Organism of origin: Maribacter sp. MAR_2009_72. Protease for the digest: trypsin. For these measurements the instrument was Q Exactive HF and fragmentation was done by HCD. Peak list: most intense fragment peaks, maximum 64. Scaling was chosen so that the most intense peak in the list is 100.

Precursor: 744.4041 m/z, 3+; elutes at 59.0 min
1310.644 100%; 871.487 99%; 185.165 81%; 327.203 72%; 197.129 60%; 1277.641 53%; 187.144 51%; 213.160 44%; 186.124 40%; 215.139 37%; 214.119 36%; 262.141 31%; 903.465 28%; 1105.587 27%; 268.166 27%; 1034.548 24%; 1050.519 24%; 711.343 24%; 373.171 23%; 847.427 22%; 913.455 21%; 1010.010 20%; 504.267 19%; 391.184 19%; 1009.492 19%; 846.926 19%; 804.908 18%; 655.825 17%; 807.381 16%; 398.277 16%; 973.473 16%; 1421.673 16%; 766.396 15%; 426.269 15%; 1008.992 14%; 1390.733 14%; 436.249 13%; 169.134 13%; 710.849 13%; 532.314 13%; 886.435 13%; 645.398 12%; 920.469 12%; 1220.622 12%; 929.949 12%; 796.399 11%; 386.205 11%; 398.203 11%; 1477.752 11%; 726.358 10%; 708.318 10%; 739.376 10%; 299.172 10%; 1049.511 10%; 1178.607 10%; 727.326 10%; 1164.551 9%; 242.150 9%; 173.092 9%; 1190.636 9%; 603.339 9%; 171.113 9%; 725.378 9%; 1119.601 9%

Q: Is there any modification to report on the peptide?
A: Nope.

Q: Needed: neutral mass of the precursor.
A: The neutral mass is 2230.190 Da, from (m/z − 1.00728) × 3.

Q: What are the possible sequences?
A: LVNVLTNSLGDAYPELKEQK (confidence 99%)

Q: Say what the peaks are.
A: {"y4": 532.31, "y5": 645.40, "y7": 871.49, "y7 2+": 436.25, "y8": 1034.55, "y9": 1105.59, "y10": 1220.62, "y11": 1277.64, "y12": 1390.73, "y13": 1477.75, "y13 2+": 739.38, "y14 2+": 796.40, "y15 2+": 846.93, "y16 2+": 903.47, "y18 2+": 1010.01, "b2": 213.16, "b3": 327.20, "b4": 426.27, "y3-H2O": 386.21, "a2": 185.17, "a4": 398.28, "internal-SLGD": 373.17, "internal-PELKEQ": 725.38, "y15 2+ 13C": 847.43}
Likely co-fragmented peptide: LTASSYGLQPYHFYVIEDK, charge 3, m/z 744.37; its peaks: b2 215.14, y2 262.14, y3 391.18, y4 504.27, y6 766.40, y8 1050.52, y10 1310.64